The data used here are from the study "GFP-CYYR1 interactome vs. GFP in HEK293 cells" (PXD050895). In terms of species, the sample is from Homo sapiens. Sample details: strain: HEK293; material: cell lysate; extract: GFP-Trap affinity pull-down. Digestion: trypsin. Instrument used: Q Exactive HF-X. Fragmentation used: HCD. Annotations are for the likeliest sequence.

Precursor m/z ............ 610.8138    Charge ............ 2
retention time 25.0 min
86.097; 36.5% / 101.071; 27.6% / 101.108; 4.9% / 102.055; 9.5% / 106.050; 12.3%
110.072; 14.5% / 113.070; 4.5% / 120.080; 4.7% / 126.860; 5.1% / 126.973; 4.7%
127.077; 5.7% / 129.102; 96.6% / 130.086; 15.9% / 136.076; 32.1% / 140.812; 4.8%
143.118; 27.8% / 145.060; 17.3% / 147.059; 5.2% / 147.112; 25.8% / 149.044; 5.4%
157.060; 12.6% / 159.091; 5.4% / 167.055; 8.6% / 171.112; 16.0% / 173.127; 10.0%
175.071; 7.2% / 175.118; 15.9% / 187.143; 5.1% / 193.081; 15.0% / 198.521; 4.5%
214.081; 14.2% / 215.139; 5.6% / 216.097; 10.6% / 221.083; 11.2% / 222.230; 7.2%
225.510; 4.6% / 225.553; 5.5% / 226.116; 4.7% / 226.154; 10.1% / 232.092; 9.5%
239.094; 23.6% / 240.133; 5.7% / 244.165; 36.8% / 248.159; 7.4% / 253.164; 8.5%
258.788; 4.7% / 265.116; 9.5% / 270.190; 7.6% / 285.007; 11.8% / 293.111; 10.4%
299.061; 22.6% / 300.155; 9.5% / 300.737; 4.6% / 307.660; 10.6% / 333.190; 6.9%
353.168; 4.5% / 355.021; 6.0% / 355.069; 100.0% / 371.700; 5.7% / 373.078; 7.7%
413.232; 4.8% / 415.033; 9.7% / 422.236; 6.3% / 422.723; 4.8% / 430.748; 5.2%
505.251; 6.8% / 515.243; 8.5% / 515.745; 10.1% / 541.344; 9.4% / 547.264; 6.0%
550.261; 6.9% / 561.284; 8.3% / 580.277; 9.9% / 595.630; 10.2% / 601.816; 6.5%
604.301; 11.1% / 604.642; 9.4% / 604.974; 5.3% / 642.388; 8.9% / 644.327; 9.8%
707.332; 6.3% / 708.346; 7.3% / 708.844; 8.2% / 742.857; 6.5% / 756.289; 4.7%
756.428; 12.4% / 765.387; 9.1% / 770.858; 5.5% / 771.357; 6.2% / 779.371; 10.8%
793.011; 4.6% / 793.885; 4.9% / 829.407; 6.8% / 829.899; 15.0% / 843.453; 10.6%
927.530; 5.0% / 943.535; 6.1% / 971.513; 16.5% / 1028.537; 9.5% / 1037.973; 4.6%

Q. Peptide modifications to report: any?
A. No modification to report.

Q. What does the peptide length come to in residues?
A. Its length is 12 residues.

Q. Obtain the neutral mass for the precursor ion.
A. 1219.613 Da, calculated as (m/z − 1.00728) × 2.

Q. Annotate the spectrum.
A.
L/I immonium	86.097
Q immonium	101.071
y1	106.050
y2-H2O	175.071
y2	193.081
y3-H2O	232.092
b2-NH3	253.164
b2	270.190
b8-H2O++	413.232
b8++	422.236
b5	541.344
p-H2O++	601.816
b6	642.388
b7	756.428
b8	843.453
b9	971.513
b10	1028.537

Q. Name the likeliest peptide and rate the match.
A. LRTGLTNSQGSS
Posterior probability: 99%
Runners-up: none close